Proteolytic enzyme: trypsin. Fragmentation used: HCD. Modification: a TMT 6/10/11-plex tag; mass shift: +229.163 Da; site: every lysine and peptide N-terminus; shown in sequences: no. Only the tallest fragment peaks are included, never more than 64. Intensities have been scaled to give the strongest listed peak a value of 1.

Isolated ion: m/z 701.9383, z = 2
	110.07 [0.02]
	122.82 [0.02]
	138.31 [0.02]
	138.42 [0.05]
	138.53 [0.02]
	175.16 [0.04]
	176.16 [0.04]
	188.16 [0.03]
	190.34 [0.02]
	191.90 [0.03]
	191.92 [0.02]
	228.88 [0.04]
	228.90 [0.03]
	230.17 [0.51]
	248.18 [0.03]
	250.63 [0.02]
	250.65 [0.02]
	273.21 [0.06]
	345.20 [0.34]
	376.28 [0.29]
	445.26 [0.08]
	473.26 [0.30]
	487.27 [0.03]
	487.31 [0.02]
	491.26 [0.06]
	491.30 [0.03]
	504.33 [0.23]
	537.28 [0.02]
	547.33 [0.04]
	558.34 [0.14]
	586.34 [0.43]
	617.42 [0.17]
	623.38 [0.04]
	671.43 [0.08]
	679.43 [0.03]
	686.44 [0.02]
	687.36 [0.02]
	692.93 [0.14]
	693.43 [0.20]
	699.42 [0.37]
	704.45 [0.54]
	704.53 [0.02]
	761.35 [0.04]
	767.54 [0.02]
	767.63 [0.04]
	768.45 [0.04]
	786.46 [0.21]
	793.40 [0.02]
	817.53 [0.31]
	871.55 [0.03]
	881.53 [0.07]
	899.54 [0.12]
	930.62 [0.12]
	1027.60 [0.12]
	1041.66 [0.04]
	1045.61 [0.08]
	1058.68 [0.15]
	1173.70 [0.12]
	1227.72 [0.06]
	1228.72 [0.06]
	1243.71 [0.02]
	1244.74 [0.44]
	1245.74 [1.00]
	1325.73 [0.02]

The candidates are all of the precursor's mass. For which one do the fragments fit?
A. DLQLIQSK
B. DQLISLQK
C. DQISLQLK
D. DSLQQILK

B, DQLISLQK.

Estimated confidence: 0.99
Interpreted peaks:
* 704.45 = y4
* 230.17 = cleaved tag
* 586.34 = b3
* 699.42 = b4
* 345.20 = b1
* 817.53 = y5
* 473.26 = b2
* 376.28 = y1
* 504.33 = y2
* 786.46 = b5
* 693.43 = precursor-17^2
* 617.42 = y3
* 1058.68 = y7
* 558.34 = a3
* 692.93 = precursor-18^2
* 1027.60 = b7
* 899.54 = b6
* 930.62 = y6
* 671.43 = a4
* 445.26 = a2
* 881.53 = b6-18
* 768.45 = b5-18
* 1041.66 = y7-17
* 871.55 = a6
* 686.44 = y4-18
* 487.31 = y2-17